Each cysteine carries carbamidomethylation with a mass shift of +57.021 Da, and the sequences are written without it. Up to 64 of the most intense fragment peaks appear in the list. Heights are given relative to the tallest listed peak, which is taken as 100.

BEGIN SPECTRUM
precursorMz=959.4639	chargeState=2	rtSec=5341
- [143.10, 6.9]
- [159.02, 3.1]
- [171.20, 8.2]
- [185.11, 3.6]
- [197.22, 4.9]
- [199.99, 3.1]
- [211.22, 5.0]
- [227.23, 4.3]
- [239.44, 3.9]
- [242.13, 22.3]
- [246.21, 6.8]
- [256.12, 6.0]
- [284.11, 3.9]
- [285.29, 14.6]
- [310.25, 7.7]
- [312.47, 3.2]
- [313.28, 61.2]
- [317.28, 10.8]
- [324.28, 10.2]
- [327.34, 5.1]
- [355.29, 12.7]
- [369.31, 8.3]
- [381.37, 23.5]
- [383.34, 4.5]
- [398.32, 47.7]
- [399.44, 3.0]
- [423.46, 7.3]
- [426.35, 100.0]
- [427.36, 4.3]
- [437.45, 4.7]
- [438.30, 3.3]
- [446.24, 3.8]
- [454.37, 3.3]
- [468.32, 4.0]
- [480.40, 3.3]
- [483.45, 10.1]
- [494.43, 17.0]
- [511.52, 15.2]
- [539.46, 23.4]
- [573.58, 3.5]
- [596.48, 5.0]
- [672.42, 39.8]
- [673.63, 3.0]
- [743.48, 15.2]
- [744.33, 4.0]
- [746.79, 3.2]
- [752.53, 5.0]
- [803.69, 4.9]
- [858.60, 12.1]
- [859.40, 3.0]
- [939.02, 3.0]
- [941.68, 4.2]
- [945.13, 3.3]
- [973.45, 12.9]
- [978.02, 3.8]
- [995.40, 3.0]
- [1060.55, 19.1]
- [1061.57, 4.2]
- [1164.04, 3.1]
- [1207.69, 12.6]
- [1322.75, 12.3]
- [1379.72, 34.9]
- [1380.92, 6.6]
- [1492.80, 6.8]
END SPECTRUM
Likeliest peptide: GLAALIGDFSDDAPEEAAR
Certainty: secure, 99%
Error: +0.9 ppm | Matched intensity: 69% | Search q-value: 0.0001 | Observed mass: 1916.913 Da | Residues whose order the peaks leave open: G1-L2, P14-E15, A18-R19
Matched peaks:
246.21: y2
317.28: y3
446.24: y4
672.42: y6
743.48: y7
973.45: y9
1060.55: y10
1207.69: y11
1322.75: y12
1379.72: y13
1492.80: y14
803.69: y15^2
171.20: b2
242.13: b3
313.28: b4
426.35: b5
539.46: b6
596.48: b7
858.60: b9
285.29: a4
398.32: a5
511.52: a6
427.36: b5 isotope
744.33: y7 isotope
1061.57: y10 isotope

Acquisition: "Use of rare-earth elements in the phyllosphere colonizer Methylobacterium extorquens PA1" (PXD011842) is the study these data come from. Derived from Methylorubrum extorquens PA1. The sample: strain: PA1; material: bacterial cells. Proteolysis: trypsin. Instrument and fragmentation method: Orbitrap Fusion, HCD. Low-resolution MS/MS; allow 0.5 m/z on fragment masses.